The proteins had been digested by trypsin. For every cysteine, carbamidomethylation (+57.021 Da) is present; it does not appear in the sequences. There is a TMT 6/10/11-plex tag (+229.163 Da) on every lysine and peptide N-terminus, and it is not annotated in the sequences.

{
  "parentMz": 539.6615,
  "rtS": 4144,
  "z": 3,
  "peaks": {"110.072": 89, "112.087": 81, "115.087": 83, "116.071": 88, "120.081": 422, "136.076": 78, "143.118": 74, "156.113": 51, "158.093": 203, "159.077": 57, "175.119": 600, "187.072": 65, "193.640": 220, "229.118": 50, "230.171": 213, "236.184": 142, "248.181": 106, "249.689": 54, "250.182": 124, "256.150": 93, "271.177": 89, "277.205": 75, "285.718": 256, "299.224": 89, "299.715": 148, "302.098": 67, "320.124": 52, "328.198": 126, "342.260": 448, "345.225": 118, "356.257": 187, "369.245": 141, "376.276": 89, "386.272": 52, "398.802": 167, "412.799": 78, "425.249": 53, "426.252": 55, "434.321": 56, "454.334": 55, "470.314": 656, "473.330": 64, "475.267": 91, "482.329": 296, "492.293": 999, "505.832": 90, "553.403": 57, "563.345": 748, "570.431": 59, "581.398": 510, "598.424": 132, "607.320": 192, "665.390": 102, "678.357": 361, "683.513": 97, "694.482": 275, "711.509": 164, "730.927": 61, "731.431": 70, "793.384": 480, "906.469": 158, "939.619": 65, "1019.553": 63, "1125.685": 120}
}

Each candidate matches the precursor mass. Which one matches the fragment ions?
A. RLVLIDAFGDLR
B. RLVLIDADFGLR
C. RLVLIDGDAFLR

Pick B, RLVLIDADFGLR.

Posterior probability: 0.99
Fragment assignments: 112.087 Imm-R-NH3, 120.081 Imm-F, 158.093 y1-NH3, 159.077 internal DA-CO, 175.119 y1, 187.072 internal DA, 193.640 b1 2+, 229.118 internal ID, 230.171 whole tag, 250.182 b2 2+, 271.177 y2-NH3, 299.715 b3 2+, 302.098 internal DAD, 320.124 internal DFG, 328.198 y3-NH3, 345.225 y3, 356.257 b4 2+, 386.272 b1, 412.799 b5 2+, 470.314 b6 2+, 475.267 y4-NH3, 482.329 b2-NH3, 492.293 y4, 505.832 b7 2+, 563.345 b8 2+, 570.431 a3, 581.398 b3-NH3, 598.424 b3, 607.320 y5, 665.390 b10 2+, 678.357 y6, 683.513 a4, 694.482 b4-NH3, 711.509 b4, 793.384 y7, 906.469 y8, 939.619 b6, 1019.553 y9, 1125.685 b8